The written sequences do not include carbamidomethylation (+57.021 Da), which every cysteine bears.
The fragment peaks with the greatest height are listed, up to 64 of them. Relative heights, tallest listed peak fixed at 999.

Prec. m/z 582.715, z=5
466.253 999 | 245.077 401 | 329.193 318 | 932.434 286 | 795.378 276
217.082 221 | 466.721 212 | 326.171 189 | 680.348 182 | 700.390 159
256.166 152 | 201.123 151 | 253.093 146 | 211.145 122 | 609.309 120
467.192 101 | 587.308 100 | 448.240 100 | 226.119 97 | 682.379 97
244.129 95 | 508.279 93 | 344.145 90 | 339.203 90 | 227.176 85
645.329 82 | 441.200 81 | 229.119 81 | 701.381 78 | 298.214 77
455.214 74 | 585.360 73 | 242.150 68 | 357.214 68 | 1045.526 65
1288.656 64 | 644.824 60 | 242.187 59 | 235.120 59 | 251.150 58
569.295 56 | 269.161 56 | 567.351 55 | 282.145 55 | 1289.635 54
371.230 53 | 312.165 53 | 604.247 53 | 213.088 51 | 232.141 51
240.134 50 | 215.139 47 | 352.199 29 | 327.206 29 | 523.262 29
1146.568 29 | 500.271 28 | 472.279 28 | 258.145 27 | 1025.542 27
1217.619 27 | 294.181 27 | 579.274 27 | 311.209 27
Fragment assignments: 201.12 internal LD-28 | 211.15 internal PI | 213.09 internal DP | 215.14 internal TL | 217.08 internal DE-28 | 226.12 internal AAT-18 | 227.18 internal LI | 229.12 internal LD | 232.14 y2 | 235.12 internal HP | 240.13 internal KE-18 | 242.15 internal VAA | 242.19 b2 | 244.13 internal AAT | 245.08 internal DE | 251.15 internal IH | 253.09 internal HD | 256.17 internal AAL | 258.15 internal KE | 298.21 internal ALI | 312.17 y3-17 | 326.17 internal LDP | 329.19 y3 | 344.15 internal DEV | 352.20 internal TIH | 357.21 internal IAAT | 371.23 b3 | 441.20 internal DPID | 448.24 y4-18 | 455.21 internal PIDE | 466.25 y4 | 466.72 y8^2 | 467.19 internal HDVD | 472.28 b4 | 523.26 y9^2 | 567.35 b5-18 | 569.30 b10-17^2 | 585.36 b5 | 609.31 y11^2 | 644.82 y12^2 | 645.33 y12^2 M+1 | 680.35 y6 | 682.38 b6-18 | 700.39 b6 | 795.38 y7 | 932.43 y8 | 1045.53 y9 | 1146.57 y10 | 1288.66 y12
Suggested sequence: IKETLDPIDEVAALIAATIHDVDHPGR
Reliability: 0.99
Cleavages seen: 15 of 26; From protein: High affinity cAMP-specific and IBMX-insensitive 3',5'-cyclic phosphodiesterase 8A (PDE8A, O60658); Precursor neutral mass: 2908.539 Da

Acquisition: The sample comes from Homo sapiens. Experimental condition: material: urinary exosomes. Protein digestion was performed with trypsin. Acquired with HCD fragmentation.